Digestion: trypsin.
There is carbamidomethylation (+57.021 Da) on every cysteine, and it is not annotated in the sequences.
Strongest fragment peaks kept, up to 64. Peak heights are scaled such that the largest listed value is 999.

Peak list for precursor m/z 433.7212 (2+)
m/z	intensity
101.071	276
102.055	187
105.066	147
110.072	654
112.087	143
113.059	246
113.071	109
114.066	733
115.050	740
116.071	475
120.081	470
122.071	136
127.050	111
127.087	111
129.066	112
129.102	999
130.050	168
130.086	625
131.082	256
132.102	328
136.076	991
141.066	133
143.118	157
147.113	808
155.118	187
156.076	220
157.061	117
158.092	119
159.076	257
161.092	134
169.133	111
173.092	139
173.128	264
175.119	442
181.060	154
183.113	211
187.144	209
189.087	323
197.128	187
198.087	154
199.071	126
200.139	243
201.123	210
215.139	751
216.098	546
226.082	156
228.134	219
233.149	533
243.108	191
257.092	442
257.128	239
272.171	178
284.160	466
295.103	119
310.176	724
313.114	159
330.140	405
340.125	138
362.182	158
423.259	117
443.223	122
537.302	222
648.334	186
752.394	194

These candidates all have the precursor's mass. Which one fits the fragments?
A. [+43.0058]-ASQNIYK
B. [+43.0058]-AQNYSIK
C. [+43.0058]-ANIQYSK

Answer: A
Matched ions (b and y): 7 for A, 4 for B and 3 for C.

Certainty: probable, 90%
Assignments: 129.102 (y1-H2O), 136.076 (imm. Y), 147.113 (y1), 115.050 (b1), 310.176 (y2), 130.086 (y1-NH3), 330.140 (b3), 101.071 (imm. Q), 537.302 (y4), 752.394 (y6), 648.334 (y5-NH3), 313.114 (b3-NH3), 443.223 (internal SQNI), 423.259 (y3)